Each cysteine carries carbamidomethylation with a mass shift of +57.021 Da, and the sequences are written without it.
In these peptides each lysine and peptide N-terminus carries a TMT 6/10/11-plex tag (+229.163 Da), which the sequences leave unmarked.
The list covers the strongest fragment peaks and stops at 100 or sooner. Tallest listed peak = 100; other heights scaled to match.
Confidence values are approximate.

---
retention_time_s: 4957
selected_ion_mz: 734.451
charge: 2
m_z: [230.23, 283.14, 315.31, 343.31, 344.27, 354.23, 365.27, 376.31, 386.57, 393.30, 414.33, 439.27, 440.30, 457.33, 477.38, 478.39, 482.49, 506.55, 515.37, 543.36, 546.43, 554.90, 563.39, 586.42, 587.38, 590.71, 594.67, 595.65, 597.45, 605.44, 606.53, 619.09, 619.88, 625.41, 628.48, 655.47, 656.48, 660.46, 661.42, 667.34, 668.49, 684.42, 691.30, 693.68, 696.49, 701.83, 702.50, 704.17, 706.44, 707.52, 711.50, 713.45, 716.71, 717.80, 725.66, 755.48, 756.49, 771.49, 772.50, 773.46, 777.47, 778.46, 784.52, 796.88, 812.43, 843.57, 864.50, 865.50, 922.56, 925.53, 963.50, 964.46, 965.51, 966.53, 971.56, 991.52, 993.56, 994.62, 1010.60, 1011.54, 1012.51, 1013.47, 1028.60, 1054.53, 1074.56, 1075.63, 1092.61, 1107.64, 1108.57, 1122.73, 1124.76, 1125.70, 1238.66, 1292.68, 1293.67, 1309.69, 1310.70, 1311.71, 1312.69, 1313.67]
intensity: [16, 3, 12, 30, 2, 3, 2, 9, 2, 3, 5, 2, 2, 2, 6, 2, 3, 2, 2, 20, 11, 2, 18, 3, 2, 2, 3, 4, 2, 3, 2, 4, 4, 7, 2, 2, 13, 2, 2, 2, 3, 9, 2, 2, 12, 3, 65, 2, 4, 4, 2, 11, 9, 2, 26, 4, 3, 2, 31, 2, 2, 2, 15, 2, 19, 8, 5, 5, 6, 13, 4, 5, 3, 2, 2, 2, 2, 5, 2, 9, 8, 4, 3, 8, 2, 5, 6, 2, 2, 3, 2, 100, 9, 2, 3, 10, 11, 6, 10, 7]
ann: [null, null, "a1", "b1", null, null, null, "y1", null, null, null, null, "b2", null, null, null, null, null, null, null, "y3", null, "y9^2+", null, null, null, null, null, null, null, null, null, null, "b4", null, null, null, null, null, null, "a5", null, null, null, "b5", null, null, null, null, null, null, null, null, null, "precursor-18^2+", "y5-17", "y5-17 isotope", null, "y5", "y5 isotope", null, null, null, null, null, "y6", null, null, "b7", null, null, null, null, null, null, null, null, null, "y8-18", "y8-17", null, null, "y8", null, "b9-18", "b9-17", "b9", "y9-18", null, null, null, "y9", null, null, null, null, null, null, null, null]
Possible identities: {"LPGQAPEGLK": "99%"}
Theoretical neutral mass: 1466.8863 Da; Share of listed intensity explained: 43%; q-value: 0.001; From protein: Zinc finger protein 609 (ZNF609, O15014); Location: 1089-1098; Protein's organism: Homo sapiens; Measured neutral mass: 1466.887 Da

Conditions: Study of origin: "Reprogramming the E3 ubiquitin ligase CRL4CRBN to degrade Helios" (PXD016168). Sample species: Homo sapiens. Sample conditions: run type: fraction series; strain: Jurkat; material: cells; health: T-cell acute lymphoblastic leukemia cell line; time: 4 hours; tmt channels: vehicle (DMSO) x3, ALV1 1 µM, ALV2 1 µM; fraction: 7. Protease: trypsin. Acquisition: CID on Orbitrap Fusion Lumos. Fragment tolerance: 0.5 m/z.